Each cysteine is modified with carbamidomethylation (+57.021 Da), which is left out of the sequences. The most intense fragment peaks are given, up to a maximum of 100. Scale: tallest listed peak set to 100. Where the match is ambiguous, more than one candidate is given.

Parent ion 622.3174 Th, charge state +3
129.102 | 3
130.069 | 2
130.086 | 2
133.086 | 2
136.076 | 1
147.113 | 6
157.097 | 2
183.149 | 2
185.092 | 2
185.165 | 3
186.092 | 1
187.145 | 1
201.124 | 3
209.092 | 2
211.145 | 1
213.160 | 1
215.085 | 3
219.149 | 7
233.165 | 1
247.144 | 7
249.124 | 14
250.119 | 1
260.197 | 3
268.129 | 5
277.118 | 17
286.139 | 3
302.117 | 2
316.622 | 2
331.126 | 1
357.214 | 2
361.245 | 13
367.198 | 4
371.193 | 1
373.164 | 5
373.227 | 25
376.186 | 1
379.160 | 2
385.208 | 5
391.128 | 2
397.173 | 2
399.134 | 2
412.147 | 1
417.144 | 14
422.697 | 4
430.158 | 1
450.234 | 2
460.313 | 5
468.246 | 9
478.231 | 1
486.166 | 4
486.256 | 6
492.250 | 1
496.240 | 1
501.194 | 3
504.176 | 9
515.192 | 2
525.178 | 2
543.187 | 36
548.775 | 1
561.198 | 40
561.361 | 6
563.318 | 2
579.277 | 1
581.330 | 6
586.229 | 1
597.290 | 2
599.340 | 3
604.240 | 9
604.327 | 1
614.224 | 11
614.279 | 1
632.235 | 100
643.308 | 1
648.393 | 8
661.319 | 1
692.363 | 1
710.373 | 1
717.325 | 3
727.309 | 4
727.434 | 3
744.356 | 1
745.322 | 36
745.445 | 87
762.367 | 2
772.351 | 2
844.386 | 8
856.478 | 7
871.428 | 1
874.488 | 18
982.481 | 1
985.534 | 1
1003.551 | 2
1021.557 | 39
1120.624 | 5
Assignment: [Delta:H(2)C(2)]-MGSDSGALVFEPSTVTIK [0.90]
PTMs: an acetaldehyde adduct on the N-terminus; Monoisotopic mass: 1863.9288 Da; Mass error: +0.8 ppm; Backbone bonds with an ion: 16 of 17; Protein: Plastocyanin (petE, P21697); Location: 35-52; Precursor neutral mass: 1863.930 Da; Stretches of unproven order: M1-G2
Peaks accounted for: y1-18 (129.10); a1 (130.07); y1-17 (130.09); y1 (147.11); int PS-28 (157.10); int PS (185.09); int LV-28 (185.17); int TV (201.12); int LV (213.16); b2 (215.09); int VF-28 (219.15); int VF (247.14); int FE-28 (249.12); y2 (260.20); int PST-18 (268.13); int FE (277.12); int PST (286.14); b3 (302.12); int DSGA (331.13); y3 (361.25); y7^2 (373.23); int VFE (376.19); int PSTV (385.21); b4-18 (399.13); b4 (417.14); y4 (460.31); b5-18 (486.17); int PSTVT (486.26); b5 (504.18); b6-18 (543.19); b6 (561.20); y5 (561.36); int PSTVTI (599.34); a7 (604.24); b7-18 (614.22); b7 (632.24); y6 (648.39); a8 (717.33); b8-18 (727.31); y7-18 (727.43); b8 (745.32); y7 (745.45); b9 (844.39); y8-18 (856.48); y8 (874.49); y9-18 (1003.55); y9 (1021.56); y10 (1120.62)

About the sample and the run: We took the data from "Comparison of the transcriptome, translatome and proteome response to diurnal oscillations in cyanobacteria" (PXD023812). The sample comes from Synechocystis sp. PCC 6803 substr. GT-I. The sample: strain: PCC 6803 substrain GT-I; material: cells; medium: BG-11; setting: turbidostat photobioreactor, artificial day-night light regime, 7% CO2. Enzyme used for proteolysis: trypsin. Fragmentation: HCD; instrument: Q Exactive HF.